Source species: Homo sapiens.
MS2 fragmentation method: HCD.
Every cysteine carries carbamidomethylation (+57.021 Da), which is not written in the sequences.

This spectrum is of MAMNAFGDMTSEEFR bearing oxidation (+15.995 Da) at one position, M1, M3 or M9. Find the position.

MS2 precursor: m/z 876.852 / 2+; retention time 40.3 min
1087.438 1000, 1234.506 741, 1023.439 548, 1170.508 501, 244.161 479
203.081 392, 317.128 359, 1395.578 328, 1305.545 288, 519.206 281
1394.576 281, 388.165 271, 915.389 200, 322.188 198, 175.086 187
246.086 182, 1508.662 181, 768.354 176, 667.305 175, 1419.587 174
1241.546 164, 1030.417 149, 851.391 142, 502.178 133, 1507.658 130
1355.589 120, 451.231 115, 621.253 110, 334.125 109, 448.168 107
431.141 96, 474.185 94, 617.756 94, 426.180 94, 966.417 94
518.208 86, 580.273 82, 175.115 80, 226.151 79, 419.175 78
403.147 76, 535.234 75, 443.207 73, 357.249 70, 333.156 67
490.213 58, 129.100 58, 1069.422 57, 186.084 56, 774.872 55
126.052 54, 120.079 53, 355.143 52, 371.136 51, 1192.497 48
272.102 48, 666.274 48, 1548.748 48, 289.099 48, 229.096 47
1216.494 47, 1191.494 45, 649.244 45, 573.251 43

The signal assigned to y9 at 1087.438, y10 at 1234.506 and y11 at 1305.545 is compatible with M9 and not with M3. When tested against y9 at 1087.438, y10 at 1234.506 and y11 at 1305.545, the placement at M9 holds and the placement at M1 does not. M9 carries the modification: MAMNAFGDM[Oxidation]TSEEFR.

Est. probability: 0.99
Ions assigned: 120.079 F immonium; 317.128 int. AMN; 322.188 y2; 333.156 int. NAF; 334.125 b3; 388.165 int. AMNA; 431.141 b4-NH3; 448.168 b4; 451.231 y3; 502.178 b5-NH3; 519.206 b5; 580.273 y4; 617.756 y10^2; 649.244 b6-NH3; 666.274 b6; 667.305 y5; 768.354 y6; 851.391 y7-CH4SO; 915.389 y7; 966.417 y8-CH4SO; 1023.439 y9-CH4SO; 1030.417 y8; 1069.422 y9-H2O; 1087.438 y9; 1170.508 y10-CH4SO; 1216.494 y10-H2O; 1234.506 y10; 1241.546 y11-CH4SO; 1305.545 y11; 1355.589 y12-CH4SO; 1419.587 y12